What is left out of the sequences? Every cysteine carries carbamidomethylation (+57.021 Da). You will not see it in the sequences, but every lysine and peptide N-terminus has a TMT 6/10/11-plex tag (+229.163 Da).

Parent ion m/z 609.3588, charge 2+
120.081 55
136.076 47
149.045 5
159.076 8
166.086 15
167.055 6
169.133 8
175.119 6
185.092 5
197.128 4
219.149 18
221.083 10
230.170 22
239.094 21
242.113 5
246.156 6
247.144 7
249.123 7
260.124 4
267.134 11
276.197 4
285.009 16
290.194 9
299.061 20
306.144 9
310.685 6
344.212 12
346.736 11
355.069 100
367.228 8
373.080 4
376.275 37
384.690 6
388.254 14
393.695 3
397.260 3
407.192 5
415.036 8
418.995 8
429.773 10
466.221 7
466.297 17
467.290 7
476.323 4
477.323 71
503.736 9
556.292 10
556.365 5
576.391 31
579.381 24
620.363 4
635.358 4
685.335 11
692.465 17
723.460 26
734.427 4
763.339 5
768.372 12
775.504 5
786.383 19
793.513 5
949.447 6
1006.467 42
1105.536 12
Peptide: HVLLTTGTF
ID confidence: 99%
Modified residues: only the fixed ones
Monoisotopic mass: 1216.7019 Da
Error: +1.0 ppm
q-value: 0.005
Protein: tRNA uridine 5-carboxymethylaminomethyl modification enzyme MnmG (mnmG, A0ABX6NBS9)
Protein positions: 152-160
Precursor neutral mass: 1216.703 Da
Order not shown by the fragments: T6-G7
Assigned peaks: 120.081 (imm(F)), 166.086 (y1+), 230.170 (intact tag), 242.113 (internal TTG-H2O), 249.123 (y2-H2O+), 260.124 (internal TTG), 267.134 (y2+), 306.144 (y3-H2O+), 346.736 (b4++), 367.228 (b1+), 388.254 (b5-H2O++), 397.260 (b5++), 407.192 (y4-H2O+), 466.297 (b2+), 467.290 (b7-H2O++), 579.381 (b3+), 692.465 (b4+), 775.504 (b5-H2O+), 793.513 (b5+)

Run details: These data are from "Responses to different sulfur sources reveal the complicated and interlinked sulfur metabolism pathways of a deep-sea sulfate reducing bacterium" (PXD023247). Sample origin: Oceanidesulfovibrio marinus. Recorded for this sample: run type: fraction series; strain: CS1; material: cells. Proteolytic enzyme: trypsin. Fragmentation was carried out by HCD, with Q Exactive Plus as the instrument.